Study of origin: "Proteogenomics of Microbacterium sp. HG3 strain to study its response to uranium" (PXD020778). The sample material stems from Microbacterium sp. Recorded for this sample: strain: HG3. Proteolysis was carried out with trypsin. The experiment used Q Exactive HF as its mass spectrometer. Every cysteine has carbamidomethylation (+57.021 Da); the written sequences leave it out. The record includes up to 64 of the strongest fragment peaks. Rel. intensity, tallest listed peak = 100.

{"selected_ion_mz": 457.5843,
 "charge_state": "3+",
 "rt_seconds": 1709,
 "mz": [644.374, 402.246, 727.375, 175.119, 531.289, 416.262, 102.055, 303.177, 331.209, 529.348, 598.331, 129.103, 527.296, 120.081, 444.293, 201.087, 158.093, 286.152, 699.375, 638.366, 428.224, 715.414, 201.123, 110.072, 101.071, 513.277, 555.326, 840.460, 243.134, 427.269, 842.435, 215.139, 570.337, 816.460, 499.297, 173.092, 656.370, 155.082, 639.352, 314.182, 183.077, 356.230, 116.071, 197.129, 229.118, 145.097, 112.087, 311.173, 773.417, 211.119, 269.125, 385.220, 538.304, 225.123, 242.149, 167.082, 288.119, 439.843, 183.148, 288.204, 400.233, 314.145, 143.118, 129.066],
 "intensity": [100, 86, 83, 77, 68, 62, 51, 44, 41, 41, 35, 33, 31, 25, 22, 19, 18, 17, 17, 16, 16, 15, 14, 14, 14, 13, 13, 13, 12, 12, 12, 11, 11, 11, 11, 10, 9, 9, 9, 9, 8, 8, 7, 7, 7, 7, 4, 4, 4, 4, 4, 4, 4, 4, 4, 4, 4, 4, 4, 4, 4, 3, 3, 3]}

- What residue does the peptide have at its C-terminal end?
  That is arginine (R).

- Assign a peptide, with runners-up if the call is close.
  AREAVAELEAGVR
How sure: very high

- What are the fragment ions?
  101.07 [int. AG-CO], 102.06 [imm E], 112.09 [imm R-NH3], 129.07 [int. AG], 158.09 [y1-NH3], 173.09 [int. EA-CO], 175.12 [y1], 183.08 [int. EA-H2O], 201.09 [int. EA], 211.12 [b2-NH3], 215.14 [int. EL-CO], 225.12 [int. EL-H2O], 242.15 [int. AVA], 243.13 [int. EL], 286.15 [int. RE], 314.18 [y3-NH3], 331.21 [y3], 385.22 [y4-NH3], 400.23 [a4], 402.25 [y4], 428.22 [b4], 499.30 [a5], 513.28 [y5-H2O], 527.30 [b5], 531.29 [y5], 570.34 [a6], 598.33 [b6], 644.37 [y6], 699.38 [a7], 727.38 [b7], 773.42 [y7], 840.46 [b8]
Probable second peptide in the scan: KLNAQTADLLQR (3+, m/z 457.60): 303.18 [y2], 356.23 [b3], 416.26 [y3], 427.27 [b4], 529.35 [y4], 555.33 [b5], 656.37 [b6], 715.41 [y6], 816.46 [y7], 842.44 [b8]